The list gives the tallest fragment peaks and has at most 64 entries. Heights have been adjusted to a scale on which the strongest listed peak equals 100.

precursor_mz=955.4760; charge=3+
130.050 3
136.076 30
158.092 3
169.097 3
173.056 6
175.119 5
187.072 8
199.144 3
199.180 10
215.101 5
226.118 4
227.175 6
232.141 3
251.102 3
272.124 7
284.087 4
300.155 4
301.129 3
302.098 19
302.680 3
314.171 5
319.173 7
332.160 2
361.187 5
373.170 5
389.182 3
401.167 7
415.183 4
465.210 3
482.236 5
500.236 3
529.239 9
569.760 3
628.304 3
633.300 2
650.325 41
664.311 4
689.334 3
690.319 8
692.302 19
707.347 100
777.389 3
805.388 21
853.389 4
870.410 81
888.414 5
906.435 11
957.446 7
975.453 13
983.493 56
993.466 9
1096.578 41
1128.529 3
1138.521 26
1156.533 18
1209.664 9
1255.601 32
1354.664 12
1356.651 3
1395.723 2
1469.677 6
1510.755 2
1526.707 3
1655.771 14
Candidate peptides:
* DLYHYITSYVVDGEIIIYGPAYSGR, 99%
Modified residues: none; Precursor mass error: -0.2 ppm; Intensity explained: 95%; Cleavages seen: 20 of 24; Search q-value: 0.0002; Protein's organism: Homo sapiens; Neutral mass: 2863.406 Da
Labelled peaks:
175.12 y1+
232.14 y2+
319.17 y3+
482.24 y4+
650.33 y6+
707.35 y7+
870.41 y8+
983.49 y9+
1096.58 y10+
1209.66 y11+
1395.72 y13+
1510.76 y14+
529.24 b4+
692.30 b5+
805.39 b6+
906.44 b7+
993.47 b8+
1156.53 b9+
1255.60 b10+
628.30 b10++
1354.66 b11+
1526.71 b13+
1655.77 b14+
158.09 y1-NH3+
465.21 y4-NH3+
633.30 y6-NH3+
689.33 y7-H2O+
690.32 y7-NH3+
853.39 y8-NH3+
975.45 b8-H2O+
1138.52 b9-H2O+
569.76 b9-H2O++
664.31 a5+
777.39 a6+
1128.53 a9+
169.10 internal-PA
173.06 internal-DG
187.07 internal-GE
199.14 internal-VV
199.18 internal-II-CO
215.10 internal-VD
226.12 internal-GPA
227.18 internal-II
251.10 internal-SY
272.12 internal-VDG
284.09 internal-DGE-H2O
300.16 internal-GEI
301.13 internal-YH
302.10 internal-DGE
314.17 internal-VVD
332.16 internal-PAY
389.18 internal-YGPA
401.17 internal-VDGE
415.18 internal-DGEI
136.08 Y immonium

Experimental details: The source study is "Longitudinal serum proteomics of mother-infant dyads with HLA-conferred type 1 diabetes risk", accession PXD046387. Taxon: Homo sapiens. Serum proteomes were profiled longitudinally in mother-infant dyads with HLA-conferred type 1 diabetes susceptibility, where infants were weaned to extensively hydrolyzed or regular infant formula. Maternal samples were taken in pregnancy, at delivery and postpartum, and infant samples from cord blood onward, to study feeding effects, dyad correlations and perinatal and age-related changes. Recorded for this sample: material: serum; clinical group: HLA-conferred type 1 diabetes risk; time: time of delivery. The protease here was trypsin. Measured on Q Exactive HF (HCD).